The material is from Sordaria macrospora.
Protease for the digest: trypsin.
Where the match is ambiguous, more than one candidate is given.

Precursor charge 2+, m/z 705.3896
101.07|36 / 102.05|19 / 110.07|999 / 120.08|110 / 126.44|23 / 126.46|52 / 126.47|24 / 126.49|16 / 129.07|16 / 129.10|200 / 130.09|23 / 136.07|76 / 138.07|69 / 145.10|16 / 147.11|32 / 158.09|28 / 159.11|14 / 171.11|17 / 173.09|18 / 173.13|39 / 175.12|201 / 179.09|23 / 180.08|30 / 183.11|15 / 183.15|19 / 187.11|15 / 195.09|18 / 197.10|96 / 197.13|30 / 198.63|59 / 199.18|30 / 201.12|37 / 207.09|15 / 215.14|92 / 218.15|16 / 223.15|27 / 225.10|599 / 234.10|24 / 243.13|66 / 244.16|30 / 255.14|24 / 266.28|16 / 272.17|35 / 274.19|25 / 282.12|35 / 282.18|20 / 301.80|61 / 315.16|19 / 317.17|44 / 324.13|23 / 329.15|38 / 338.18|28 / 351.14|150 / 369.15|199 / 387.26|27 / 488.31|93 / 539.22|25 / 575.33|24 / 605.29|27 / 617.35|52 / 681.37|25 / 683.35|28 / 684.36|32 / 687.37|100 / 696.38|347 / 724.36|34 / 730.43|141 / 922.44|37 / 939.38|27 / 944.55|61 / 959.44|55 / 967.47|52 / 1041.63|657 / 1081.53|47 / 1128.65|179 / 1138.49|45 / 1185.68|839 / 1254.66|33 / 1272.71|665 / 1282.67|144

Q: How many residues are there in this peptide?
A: Residues: 13.

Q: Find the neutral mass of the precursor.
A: The value is 1408.765 Da, the product of (m/z − 1.00728) and 2.

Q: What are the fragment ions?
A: 175.12: y1, 274.19: y2, 1041.63: y9, 1128.65: y10, 1185.68: y11, 1272.71: y12, 225.10: b2, 282.12: b3, 369.15: b4, 158.09: y1-NH3, 207.09: b2-H2O, 351.14: b4-H2O, 197.10: a2, 696.38: precursor-H2O++, 215.14: int(TI), 243.13: int(IE), 102.05: imm E, 110.07: imm H

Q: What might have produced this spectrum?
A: HSGSPTIIETIVR, 99%

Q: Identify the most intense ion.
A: At m/z 110.07: imm H, corresponding to the immonium ion of histidine.

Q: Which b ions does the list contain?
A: b2, b3 and b4.

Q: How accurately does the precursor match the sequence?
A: The computed m/z is 705.3910; the error is therefore -2.0 ppm.

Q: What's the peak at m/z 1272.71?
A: Identity of m/z 1272.71: y12 - the last 12 residues (SGSPTIIETIVR), charge 1+.